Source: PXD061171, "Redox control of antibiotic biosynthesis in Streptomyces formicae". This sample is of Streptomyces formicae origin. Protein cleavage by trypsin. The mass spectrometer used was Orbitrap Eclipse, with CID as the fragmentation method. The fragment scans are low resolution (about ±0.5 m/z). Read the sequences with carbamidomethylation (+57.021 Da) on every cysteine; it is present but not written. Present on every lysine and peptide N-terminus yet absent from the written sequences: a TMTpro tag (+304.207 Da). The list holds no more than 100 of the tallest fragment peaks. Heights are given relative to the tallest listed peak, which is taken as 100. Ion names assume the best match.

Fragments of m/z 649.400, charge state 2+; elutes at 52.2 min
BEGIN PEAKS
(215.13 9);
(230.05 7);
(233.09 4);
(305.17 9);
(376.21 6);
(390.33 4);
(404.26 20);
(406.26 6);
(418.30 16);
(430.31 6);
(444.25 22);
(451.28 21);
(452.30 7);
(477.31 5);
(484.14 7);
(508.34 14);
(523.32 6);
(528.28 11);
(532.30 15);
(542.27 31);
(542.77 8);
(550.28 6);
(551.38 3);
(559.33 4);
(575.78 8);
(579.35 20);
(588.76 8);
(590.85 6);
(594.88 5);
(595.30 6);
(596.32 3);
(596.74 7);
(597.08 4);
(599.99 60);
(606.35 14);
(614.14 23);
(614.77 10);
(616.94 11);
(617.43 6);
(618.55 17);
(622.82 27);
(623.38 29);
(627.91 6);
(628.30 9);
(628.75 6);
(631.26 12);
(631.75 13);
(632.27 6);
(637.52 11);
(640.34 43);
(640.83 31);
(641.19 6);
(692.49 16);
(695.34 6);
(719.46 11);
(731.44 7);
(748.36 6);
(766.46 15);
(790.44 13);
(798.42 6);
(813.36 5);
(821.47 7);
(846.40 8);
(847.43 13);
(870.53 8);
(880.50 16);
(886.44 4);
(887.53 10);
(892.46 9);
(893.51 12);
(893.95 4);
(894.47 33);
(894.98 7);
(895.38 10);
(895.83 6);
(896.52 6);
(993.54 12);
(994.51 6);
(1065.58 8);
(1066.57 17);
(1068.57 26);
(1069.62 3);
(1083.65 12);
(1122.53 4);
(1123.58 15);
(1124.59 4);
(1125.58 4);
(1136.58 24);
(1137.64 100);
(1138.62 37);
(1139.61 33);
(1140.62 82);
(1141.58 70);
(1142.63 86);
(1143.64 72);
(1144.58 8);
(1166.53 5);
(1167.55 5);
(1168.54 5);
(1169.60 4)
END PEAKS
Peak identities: p-H2O^2+ = 640.34 | y1 = 451.28 | y3 = 579.35 | y4 = 692.49 | y2 = 508.34 | b3 = 606.35 | b6 = 847.43 | b5 = 790.44 | b4 = 719.46 | y6 = 892.46 | y1 M+1 = 452.30 | y5 = 821.47 | b1 = 406.26 | b2 = 477.31
Proposed sequence: TAELAGK
How sure: 0.90
Modifications: only the fixed ones
Formula: C45[13C]14H102N10[15N]4O17
Calculated monoisotopic mass: 1296.7898 Da
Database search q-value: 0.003
Stretches of unproven order: none